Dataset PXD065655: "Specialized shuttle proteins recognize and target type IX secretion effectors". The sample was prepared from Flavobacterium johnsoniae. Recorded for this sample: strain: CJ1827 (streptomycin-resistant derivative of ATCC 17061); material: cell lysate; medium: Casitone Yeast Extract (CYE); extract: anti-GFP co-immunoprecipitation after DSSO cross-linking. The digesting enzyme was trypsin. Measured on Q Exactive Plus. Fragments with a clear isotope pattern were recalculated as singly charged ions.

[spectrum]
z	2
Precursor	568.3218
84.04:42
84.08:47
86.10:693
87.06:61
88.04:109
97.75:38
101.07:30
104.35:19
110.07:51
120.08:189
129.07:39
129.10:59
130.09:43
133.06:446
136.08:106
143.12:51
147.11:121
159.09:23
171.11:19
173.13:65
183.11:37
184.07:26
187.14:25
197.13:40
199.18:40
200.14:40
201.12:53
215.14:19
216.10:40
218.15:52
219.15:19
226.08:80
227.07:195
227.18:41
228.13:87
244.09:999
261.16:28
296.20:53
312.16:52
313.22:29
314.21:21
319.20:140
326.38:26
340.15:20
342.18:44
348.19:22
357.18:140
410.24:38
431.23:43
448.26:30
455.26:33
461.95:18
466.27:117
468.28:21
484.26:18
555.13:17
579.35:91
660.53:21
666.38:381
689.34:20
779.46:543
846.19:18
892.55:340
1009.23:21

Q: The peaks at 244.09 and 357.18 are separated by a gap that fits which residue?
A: Measured gap 113.09 versus residue mass 113.08: a match to leucine or isoleucine (L/I).

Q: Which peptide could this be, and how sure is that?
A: DQILSIFTAK
Confidence: 0.99
Close rivals: none close

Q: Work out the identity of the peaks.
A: 147.11: y1 +K, 218.15: y2 +A, 319.20: y3 +T, 466.27: y4 +F, 579.35: y5 +I, 666.38: y6 +S, 779.46: y7 +L, 892.55: y8 +I, 244.09: b2 +DQ, 357.18: b3 +I, 129.10: y1-H2O, 130.09: y1-NH3, 200.14: y2-H2O, 201.12: y2-NH3, 448.26: y4-H2O, 226.08: b2-H2O, 227.07: b2-NH3, 340.15: b3-NH3, 88.04: a1, 216.10: a2, 199.18: internal-IL-CO, 227.18: internal-IL, 261.16: internal-IF, 296.20: internal-ILS-H2O, 314.21: internal-ILS, 348.19: internal-SIF, 84.04: imm. Q-NH3, 84.08: imm. K-NH3, 86.10: imm. L/I, 101.07: imm. Q, 120.08: imm. F